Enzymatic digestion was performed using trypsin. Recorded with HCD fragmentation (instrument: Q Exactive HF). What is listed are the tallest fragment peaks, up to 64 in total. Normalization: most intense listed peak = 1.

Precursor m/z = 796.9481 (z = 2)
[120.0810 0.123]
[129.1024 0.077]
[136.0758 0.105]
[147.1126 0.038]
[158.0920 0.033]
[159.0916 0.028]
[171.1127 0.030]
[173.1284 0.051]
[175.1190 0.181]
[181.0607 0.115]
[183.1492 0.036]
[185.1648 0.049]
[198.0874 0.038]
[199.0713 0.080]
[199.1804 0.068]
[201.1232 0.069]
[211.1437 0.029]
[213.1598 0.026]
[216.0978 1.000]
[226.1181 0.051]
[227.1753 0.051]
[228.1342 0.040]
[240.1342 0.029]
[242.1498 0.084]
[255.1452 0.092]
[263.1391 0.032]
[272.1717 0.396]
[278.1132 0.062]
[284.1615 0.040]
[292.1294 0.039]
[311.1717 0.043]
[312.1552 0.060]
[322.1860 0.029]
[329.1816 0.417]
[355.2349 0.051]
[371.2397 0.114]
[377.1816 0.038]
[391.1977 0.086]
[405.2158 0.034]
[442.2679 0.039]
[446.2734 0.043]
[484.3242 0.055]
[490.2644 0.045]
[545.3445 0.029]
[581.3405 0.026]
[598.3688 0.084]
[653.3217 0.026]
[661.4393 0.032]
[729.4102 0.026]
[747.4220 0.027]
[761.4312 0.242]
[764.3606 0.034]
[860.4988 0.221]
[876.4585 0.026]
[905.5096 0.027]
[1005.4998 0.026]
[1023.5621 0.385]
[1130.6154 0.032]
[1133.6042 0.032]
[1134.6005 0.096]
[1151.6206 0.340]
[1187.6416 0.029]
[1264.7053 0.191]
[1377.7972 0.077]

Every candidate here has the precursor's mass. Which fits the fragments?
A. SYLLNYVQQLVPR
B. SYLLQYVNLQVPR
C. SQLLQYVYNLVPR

Candidate C: SQLLQYVYNLVPR.

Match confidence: firm, 99%
Explained peaks: 216.10 [b2], 329.18 [b3], 272.17 [y2], 1023.56 [y8], 1151.62 [y9], 761.43 [y6], 860.50 [y7], 1264.71 [y10], 175.12 [y1], 371.24 [y3], 136.08 [immonium Y], 1134.60 [y9-NH3], 255.15 [y2-NH3], 391.20 [QYV internal], 598.37 [y5], 242.15 [QL internal], 199.07 [b2-NH3], 1377.80 [y11], 199.18 [LL-CO internal], 278.11 [YN internal], 312.16 [b3-NH3], 484.32 [y4], 227.18 [LL internal], 355.23 [QLL internal], 185.16 [LV-CO internal], 490.26 [VYNL internal], 311.17 [b3-H2O], 228.13 [NL internal], 292.13 [QY internal], 442.27 [b4], 198.09 [b2-H2O], 377.18 [VYN internal], 405.22 [LQY internal], 158.09 [y1-NH3], 263.14 [YV internal], 213.16 [LV internal], 581.34 [y5-NH3]